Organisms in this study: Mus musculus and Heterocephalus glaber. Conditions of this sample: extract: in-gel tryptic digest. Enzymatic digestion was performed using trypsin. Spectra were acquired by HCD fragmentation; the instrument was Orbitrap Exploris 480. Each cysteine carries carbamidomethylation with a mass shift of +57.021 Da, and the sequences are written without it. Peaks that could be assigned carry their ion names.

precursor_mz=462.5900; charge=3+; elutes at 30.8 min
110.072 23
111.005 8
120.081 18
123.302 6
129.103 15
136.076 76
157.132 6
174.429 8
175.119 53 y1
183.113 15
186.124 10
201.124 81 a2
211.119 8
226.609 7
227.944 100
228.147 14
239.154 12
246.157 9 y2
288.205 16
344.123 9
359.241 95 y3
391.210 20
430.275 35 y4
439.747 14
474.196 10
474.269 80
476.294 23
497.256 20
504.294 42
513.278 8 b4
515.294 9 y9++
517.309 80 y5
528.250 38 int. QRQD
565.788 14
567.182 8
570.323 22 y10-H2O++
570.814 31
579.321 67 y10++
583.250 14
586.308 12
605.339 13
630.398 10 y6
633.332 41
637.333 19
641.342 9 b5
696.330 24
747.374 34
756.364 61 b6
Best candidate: DIQRQDLSAIAR, 0.99
PTMs: none
Formula: C57H100N20O20
Calculated mass: 1384.7423 Da
Mass error: +4.2 ppm
Intensity explained: 43%
Protein match: COP9 signalosome complex subunit 7a (COPS7A, G5CAQ5)
Position in protein: 161-172
Residues the ladder does not order: D1-I2
Probable co-eluting peptide: ARYLENYDAIR (3+, m/z 461.91): 228.147 (b2) | 288.205 (y2) | 391.210 (b3) | 474.269 (y4) | 504.294 (b4) | 633.332 (b5) | 637.333 (y5) | 747.374 (b6)